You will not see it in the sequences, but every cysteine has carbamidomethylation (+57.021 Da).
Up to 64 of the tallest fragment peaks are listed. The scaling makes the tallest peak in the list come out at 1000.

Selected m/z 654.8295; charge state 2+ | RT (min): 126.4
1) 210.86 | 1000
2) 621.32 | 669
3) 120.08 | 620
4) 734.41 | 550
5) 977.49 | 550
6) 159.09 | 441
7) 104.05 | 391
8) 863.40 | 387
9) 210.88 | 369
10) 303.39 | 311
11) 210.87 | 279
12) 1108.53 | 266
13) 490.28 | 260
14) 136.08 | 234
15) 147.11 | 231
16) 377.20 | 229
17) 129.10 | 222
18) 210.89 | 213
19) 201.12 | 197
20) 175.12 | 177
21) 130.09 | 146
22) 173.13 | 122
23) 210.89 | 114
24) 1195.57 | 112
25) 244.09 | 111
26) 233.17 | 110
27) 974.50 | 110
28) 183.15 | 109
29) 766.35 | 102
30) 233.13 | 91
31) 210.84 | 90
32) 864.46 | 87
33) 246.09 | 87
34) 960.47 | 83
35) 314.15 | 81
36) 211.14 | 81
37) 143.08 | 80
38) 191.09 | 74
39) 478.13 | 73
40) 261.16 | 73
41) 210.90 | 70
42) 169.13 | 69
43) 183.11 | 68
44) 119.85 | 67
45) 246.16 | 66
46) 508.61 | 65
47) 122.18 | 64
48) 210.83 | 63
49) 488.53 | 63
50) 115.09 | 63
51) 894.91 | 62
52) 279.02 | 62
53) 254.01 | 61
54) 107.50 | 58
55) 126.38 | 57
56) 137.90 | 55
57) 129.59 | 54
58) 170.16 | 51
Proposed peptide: LSMNEIMIMAR
Estimated probability: 0.99
Mods: none | Molecular formula: C54H97N15O16S3 | Monoisotopic mass: 1307.6400 Da | Share of listed intensity explained: 36% | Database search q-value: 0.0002 | Protein: V-type proton ATPase subunit (VhaM9.7-b, Q8SZ31) | Location: 65-75 | Observed mass: 1307.644 Da
Annotation: 104.05 [imm. M]; 173.13 [a(2)]; 175.12 [y(1)]; 183.11 [b(2)-18]; 201.12 [b(2)]; 246.16 [y(2)]; 314.15 [b(3)-18]; 377.20 [y(3)]; 490.28 [y(4)]; 621.32 [y(5)]; 734.41 [y(6)]; 960.47 [y(8)-17]; 977.49 [y(8)]; 1108.53 [y(9)]; 1195.57 [y(10)]

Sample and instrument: The biological source of the sample is Drosophila melanogaster. Cleavage enzyme: trypsin. Spectra were acquired by HCD fragmentation.